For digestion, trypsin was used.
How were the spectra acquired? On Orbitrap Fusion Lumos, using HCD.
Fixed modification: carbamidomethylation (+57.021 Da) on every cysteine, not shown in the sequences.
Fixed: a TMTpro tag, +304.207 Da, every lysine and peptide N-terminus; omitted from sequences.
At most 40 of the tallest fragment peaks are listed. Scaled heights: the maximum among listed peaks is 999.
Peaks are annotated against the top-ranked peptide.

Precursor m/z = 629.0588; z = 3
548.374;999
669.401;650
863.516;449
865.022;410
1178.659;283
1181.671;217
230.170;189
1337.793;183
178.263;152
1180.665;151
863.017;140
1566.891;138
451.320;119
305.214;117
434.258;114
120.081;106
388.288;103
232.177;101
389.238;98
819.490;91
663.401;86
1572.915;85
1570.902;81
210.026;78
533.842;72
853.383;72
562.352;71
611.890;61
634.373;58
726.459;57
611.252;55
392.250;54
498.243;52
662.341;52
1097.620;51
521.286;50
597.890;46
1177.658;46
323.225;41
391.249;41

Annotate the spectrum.
451.320,y1 +K
548.374,y2 +P
663.401,y3 +D
819.490,y5 +GV
726.459,y8(2+) +SLK
434.258,b1 +E
521.286,b2 +S
634.373,b3 +L
533.842,b4(2+) +K
562.352,b5(2+) +G
611.890,b6(2+) +V
1337.793,b7 +D
669.401,b7(2+)
305.214,whole tag

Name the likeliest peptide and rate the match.
ESLKGVDPK
Chance of being right: 0.99
Lower-ranked matches: nothing close

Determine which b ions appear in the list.
b1, b2, b3, b4, b5, b6 and b7.

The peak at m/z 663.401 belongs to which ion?
The annotation at m/z 663.401 is y3, which stands for the last 3 residues (DPK), charge 1+.

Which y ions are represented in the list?
y1, y2, y3, y5 and y8.

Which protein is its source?
Large ribosomal subunit protein eL29 (Rpl29, P47915), residues 30 to 38 (other genes whose proteins hold it: 1).